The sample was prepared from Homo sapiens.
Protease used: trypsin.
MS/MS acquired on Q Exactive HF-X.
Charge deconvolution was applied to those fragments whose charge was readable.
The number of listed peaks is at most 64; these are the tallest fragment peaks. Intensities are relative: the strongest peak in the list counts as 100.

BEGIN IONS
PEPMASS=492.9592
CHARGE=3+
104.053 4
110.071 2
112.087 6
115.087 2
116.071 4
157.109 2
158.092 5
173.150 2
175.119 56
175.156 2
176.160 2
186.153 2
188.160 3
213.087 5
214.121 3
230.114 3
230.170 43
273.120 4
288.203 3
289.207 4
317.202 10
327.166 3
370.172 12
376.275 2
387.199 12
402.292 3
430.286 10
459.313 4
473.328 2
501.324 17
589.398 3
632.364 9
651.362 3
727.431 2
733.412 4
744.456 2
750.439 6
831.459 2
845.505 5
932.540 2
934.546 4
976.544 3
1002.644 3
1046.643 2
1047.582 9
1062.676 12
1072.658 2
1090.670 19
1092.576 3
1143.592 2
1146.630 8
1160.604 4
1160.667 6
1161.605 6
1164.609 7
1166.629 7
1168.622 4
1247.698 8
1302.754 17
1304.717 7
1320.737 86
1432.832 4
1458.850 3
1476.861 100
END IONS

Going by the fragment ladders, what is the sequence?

The 3+ precursor ion, m/z 492.9592, has neutral mass 1475.856 Da.

With water plus a proton (19.018) as the starting point, the y ladder from the C-terminus reads:
y1 175.119: +156.101 = R
y3 387.199: +212.080 = maybe D + P; order not shown
y4 744.456: +357.257 = K(+229.16)
y5 845.505: +101.049 = T
y6 976.544: +131.039 = M
y7 1047.582: +71.038 = A
y8 1160.667: +113.085 = L/I
From: last y ion; to: whole peptide (MH+); difference: 316.20 = S with the terminal +229.16

b series, N-terminal residue first, counted from a proton (1.007):
b1 317.202: +316.195 = S with the terminal +229.16
b2 430.286: +113.084 = L/I
b3 501.324: +71.038 = A
b4 632.364: +131.040 = M
b5 733.412: +101.048 = T
b6 1090.670: +357.258 = K(+229.16)
b8 1302.754: +212.084 = maybe D + P; order not shown
Subtract the last b ion from the whole peptide (MH+, less water): 156.10 = R

Putting the steps together: [+229.1629]-SLAMTK[+229.1629]{212.084}R. This is not a full sequence. Read L as L or I.

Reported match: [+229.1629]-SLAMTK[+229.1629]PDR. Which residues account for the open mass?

212.084 Da is PD, whose residues add up to 212.080.
Peptide mass: 1475.854 Da (calculated).

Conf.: 0.99
Annotation:
y1+	175.119
y3+	387.199
y4+	744.456
y5+	845.505
y6+	976.544
y7+	1047.582
y8+	1160.667
b1+	317.202
b2+	430.286
b3+	501.324
b4+	632.364
b5+	733.412
b6+	1090.670
b8+	1302.754
y1-H2O+	157.109
y1-NH3+	158.092
y2-NH3+	273.120
y3-NH3+	370.172
y4-NH3+	727.431
b6-H2O+	1072.658
a1+	289.207
a2+	402.292
a3+	473.328
a6+	1062.676
parent+	1476.861
immonium M	104.053
immonium R-NH3	112.087
intact tag	230.170